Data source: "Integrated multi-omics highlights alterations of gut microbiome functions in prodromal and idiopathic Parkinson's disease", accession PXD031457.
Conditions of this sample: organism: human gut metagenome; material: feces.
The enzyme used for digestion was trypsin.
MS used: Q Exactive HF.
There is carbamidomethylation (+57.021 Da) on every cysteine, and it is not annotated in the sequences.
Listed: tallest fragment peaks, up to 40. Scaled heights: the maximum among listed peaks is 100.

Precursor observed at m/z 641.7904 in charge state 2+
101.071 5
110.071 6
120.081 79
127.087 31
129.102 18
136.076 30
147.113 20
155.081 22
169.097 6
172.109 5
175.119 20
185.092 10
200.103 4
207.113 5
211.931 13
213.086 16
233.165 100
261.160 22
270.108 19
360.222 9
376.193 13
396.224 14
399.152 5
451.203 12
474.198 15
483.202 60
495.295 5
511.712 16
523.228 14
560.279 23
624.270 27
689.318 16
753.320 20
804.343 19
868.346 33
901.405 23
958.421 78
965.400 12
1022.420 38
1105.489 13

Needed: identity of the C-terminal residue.
Arginine [R].

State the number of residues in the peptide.
Length: 11 residues.

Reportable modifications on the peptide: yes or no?
Yes, list oxidation on M8.

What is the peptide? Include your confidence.
IFGPDETM(+15.99)SNR [0.99]

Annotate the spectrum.
a2 = 233.165 | imm. F = 120.081 | y9-CH4SO = 958.421 | y8++ = 483.202 | y9 = 1022.420 | y7 = 868.346 | int GP-CO = 127.087 | y5 = 624.270 | y5-CH4SO = 560.279 | y8-CH4SO = 901.405 | int GP = 155.081 | b2 = 261.160 | y6 = 753.320 | y1 = 175.119 | int GPD = 270.108 | y7-CH4SO = 804.343 | int PD = 213.086 | y6-CH4SO = 689.318 | y9++ = 511.712 | y8-H2O++ = 474.198 | y4 = 523.228 | y3 = 376.193 | y10-CH4SO = 1105.489 | y8-CH4SO++ = 451.203 | y8 = 965.400 | int PD-CO = 185.092 | int GPDE = 399.152

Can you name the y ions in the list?
y1, y3, y4, y5, y6, y7, y8 and y9.